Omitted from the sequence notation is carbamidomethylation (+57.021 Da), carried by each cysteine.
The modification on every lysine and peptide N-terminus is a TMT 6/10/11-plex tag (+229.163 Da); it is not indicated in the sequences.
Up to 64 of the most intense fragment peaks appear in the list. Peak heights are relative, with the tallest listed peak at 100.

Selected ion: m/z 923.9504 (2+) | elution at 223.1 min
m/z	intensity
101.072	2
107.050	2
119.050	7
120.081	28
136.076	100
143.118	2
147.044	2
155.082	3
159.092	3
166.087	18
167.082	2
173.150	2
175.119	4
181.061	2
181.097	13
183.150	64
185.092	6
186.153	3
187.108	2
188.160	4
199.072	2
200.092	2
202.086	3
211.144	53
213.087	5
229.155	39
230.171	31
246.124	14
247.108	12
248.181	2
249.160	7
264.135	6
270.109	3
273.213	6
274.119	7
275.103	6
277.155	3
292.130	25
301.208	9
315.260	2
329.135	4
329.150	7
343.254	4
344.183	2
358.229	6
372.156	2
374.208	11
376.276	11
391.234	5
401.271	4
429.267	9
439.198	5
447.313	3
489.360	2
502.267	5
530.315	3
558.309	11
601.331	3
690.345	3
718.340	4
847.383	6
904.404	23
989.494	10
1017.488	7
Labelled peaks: 166.09 (y1 +F); 329.15 (y2 +Y); 301.21 (b1 +A); 358.23 (b2 +G); 429.27 (b3 +A); 558.31 (b4 +E); 718.34 (b5 +C); 847.38 (b6 +E); 904.40 (b7 +G); 1017.49 (b8 +I); 439.20 (y3-H2O); 273.21 (a1); 401.27 (a3); 530.32 (a4); 690.35 (a5); 989.49 (a8); 374.21 (PLY internal); 502.27 (PLYQ internal); 101.07 (Imm-Q); 120.08 (Imm-F); 136.08 (Imm-Y); 230.17 (cleaved tag)
Putative peptide: AGAECEGIPLYQYF
Certainty: 99%
Mods: only the fixed ones | Formula: C82[13C]4H124N17[15N]O25S | Calculated monoisotopic mass: 1845.8810 Da | Mass error: +2.8 ppm | Intensity explained: 47% | Bonds covered: 10 of 13 | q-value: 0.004 | From protein: phosphopyruvate hydratase (ENO1, R1ELY8) | Position in protein: 143-156 | Organism: Emiliania huxleyi | Cleavage: one end was not made by the enzyme | Order taken from the database: P9-Q12

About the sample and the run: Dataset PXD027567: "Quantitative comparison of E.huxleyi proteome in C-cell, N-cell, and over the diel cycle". Species sampled: Emiliania huxleyi. Peptides were generated by digestion with trypsin. The spectra come from Q Exactive HF, and fragmentation was by HCD.